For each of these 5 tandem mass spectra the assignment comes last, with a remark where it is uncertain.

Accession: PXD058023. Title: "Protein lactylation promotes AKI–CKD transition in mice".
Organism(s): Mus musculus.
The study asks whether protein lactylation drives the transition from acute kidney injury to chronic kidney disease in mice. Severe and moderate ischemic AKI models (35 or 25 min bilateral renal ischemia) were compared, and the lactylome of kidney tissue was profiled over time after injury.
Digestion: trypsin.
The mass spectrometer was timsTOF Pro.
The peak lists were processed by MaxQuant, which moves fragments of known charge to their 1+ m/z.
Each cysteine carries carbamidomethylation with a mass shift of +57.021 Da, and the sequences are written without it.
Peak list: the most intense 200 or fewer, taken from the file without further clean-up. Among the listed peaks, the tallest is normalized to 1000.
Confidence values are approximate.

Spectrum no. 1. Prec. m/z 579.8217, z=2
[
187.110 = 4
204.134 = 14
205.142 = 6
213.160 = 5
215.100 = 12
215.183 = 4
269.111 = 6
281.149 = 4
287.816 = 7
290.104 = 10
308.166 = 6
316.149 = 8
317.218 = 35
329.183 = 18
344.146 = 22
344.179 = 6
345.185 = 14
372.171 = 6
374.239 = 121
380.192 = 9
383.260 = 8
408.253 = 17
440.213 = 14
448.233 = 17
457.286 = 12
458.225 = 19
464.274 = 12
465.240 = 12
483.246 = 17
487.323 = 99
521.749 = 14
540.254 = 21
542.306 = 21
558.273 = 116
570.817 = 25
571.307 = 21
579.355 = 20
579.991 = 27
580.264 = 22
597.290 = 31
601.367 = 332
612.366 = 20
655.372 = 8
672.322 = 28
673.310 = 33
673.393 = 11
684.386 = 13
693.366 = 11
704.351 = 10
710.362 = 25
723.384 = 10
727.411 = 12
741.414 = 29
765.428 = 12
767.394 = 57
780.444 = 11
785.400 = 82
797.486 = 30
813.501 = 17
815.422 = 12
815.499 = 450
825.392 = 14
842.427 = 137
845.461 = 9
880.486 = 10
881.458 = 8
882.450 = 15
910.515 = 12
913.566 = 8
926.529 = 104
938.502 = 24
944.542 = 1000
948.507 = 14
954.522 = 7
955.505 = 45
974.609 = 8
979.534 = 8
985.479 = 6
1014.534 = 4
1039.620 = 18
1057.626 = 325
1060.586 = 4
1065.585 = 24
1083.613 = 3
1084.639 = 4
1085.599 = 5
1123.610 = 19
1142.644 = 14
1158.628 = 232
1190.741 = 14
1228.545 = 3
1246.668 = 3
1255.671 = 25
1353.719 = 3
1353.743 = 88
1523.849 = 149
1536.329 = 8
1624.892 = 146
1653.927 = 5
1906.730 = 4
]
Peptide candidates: not identified

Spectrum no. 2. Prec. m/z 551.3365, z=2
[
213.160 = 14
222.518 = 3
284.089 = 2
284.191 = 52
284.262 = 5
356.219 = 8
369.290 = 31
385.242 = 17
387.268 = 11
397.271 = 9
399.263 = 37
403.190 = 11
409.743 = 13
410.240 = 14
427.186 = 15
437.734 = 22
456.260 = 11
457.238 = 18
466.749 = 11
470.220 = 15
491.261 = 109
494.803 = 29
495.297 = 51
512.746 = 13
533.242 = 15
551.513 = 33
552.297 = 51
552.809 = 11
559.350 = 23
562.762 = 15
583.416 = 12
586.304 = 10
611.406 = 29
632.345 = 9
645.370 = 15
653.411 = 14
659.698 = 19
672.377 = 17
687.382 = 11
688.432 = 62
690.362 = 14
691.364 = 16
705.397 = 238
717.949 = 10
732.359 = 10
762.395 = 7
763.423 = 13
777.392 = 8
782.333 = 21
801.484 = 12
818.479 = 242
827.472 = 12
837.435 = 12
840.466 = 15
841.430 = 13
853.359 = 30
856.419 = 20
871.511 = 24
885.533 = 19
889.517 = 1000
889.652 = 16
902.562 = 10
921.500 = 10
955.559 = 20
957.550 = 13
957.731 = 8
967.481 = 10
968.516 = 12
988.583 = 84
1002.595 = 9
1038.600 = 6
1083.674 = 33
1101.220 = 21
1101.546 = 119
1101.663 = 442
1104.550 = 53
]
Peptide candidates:
#1 LVAIK[hydroxyisobutyryl]CIAK, 0.90
Annotated peaks: 491.26: y4, 705.40: y5, 818.48: y6, 409.74: y6 2+, 889.52: y7, 988.58: y8, 494.80: y8 2+, 213.16: b2, 284.19: b3, 611.41: b5, 955.56: b8, 583.42: a5, 1101.66: precursor

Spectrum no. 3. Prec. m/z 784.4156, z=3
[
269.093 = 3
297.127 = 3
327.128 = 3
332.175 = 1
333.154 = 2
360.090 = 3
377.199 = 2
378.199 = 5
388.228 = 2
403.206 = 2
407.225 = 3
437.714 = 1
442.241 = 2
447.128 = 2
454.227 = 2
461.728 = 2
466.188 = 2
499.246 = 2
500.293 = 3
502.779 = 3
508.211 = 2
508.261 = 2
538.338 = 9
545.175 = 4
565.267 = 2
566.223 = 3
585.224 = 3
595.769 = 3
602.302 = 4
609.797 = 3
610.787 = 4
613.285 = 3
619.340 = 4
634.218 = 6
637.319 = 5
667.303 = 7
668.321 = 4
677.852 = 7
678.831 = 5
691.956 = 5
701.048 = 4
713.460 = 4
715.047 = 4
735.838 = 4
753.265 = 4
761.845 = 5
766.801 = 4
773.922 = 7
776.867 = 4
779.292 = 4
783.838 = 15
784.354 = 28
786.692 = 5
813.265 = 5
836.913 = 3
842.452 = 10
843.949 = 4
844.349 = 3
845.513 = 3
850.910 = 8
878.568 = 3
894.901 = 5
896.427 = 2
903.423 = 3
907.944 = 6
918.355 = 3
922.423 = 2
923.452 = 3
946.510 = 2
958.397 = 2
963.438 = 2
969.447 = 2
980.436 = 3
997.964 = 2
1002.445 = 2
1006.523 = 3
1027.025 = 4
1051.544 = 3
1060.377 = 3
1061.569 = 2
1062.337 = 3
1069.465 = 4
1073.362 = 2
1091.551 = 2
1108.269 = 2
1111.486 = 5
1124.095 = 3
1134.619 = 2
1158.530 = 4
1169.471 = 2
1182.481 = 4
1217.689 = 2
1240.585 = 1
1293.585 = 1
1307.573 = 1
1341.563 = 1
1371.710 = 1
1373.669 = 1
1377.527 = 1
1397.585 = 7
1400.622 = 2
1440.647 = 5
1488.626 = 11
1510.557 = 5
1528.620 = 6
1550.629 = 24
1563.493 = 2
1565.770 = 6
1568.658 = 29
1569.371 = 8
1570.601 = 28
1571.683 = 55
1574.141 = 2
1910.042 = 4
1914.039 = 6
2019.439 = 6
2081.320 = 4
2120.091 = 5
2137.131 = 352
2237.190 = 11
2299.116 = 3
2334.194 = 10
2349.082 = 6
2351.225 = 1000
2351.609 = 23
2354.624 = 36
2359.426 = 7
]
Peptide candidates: not identified

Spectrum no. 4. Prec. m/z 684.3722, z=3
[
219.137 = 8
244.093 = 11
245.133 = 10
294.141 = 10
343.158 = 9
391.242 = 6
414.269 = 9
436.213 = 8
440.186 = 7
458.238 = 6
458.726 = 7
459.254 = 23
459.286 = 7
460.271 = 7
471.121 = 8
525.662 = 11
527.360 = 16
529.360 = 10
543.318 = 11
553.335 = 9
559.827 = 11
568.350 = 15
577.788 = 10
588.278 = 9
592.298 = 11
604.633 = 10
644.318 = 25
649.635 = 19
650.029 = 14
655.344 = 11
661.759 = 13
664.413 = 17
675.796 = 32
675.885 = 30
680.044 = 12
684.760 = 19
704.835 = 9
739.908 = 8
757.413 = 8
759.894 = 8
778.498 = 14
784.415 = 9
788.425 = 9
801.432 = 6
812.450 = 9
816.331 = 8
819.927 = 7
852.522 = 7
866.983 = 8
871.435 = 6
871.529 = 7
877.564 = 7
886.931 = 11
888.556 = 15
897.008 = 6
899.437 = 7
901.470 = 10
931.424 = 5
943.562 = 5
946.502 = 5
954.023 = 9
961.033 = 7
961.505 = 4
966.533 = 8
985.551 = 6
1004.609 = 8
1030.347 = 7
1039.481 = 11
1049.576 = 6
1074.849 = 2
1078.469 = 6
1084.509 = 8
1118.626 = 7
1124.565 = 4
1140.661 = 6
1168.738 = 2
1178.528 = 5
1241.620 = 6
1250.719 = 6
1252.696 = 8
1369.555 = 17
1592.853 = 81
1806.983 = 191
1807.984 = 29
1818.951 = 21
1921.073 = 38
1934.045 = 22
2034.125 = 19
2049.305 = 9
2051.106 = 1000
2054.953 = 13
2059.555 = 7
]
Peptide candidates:
#1 MIK[hydroxyisobutyryl]NEVDMQVLHLLGPK, 0.40
Annotated peaks: 414.27: y4, 527.36: y5, 664.41: y6, 1004.61: y9, 739.91: y13 2+, 1592.85: y14, 1806.98: y15, 245.13: b2, 801.43: b6, 458.73: b7 2+, 588.28: b9 2+, 1118.63: y10-NH3, 559.83: y10-NH3 2+, 788.43: y14-NH3 2+, 2051.11: precursor, 1807.98: y15 M+1

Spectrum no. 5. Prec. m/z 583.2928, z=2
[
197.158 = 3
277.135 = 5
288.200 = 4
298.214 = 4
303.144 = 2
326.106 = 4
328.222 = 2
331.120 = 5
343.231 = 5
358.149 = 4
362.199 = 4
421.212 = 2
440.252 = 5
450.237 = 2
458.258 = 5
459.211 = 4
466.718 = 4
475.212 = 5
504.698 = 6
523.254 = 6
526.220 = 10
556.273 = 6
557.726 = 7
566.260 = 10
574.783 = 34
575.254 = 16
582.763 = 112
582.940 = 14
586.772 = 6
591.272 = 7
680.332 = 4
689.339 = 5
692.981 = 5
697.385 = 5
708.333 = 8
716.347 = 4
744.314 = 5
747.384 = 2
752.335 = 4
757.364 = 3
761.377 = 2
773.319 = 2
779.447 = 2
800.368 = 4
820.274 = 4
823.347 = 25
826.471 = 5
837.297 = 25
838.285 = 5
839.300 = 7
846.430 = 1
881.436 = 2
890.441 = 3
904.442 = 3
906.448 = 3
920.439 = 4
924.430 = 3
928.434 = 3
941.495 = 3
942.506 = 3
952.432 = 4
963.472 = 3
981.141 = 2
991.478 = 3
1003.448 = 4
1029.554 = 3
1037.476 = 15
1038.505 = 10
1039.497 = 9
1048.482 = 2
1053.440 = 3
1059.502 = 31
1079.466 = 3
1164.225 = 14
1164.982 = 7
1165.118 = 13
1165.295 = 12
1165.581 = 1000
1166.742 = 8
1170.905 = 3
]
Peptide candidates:
#1 K[hydroxyisobutyryl]KDEEFQR, 0.30
#2 KK[hydroxyisobutyryl]DEEFQR, 0.10
Annotated peaks, assuming the first: 450.24: y3, 708.33: y5, 823.35: y6, 343.23: b2, 458.26: b3, 716.35: b5, 991.48: b7, 440.25: b3-H2O, 963.47: a7, 574.78: precursor-NH3 2+, 1165.58: precursor